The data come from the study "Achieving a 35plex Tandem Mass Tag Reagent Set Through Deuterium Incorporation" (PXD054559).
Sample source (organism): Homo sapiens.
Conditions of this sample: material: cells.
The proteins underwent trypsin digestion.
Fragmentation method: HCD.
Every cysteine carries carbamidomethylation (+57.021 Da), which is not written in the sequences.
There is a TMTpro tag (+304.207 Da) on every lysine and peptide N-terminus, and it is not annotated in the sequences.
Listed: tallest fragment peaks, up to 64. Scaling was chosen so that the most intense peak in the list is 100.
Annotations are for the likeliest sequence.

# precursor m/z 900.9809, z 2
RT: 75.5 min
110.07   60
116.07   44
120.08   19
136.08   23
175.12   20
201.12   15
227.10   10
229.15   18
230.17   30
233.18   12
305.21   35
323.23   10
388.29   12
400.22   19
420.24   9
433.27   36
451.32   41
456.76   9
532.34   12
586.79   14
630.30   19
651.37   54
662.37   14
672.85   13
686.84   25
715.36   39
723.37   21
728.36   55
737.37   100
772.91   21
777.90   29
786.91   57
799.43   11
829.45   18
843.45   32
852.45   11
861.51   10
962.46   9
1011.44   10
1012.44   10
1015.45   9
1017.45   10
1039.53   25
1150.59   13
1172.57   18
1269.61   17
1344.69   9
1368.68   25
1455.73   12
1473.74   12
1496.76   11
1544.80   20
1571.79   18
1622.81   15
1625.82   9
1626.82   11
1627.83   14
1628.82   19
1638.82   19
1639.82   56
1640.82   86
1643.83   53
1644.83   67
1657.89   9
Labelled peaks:
116.07 → y1 +P
229.15 → y2 +L
1039.53 → y10
1269.61 → y12 +TE
1368.68 → y13 +V
433.27 → b1 +Q
532.34 → b2 +V
1172.57 → b8
1473.74 → b11 +SIT
1455.73 → b11-18
305.21 → tag ion
Peptide: QVTESVSDSITVLP with a sodium ion in place of a proton (+21.982 Da) (unlocalised), probability 0.40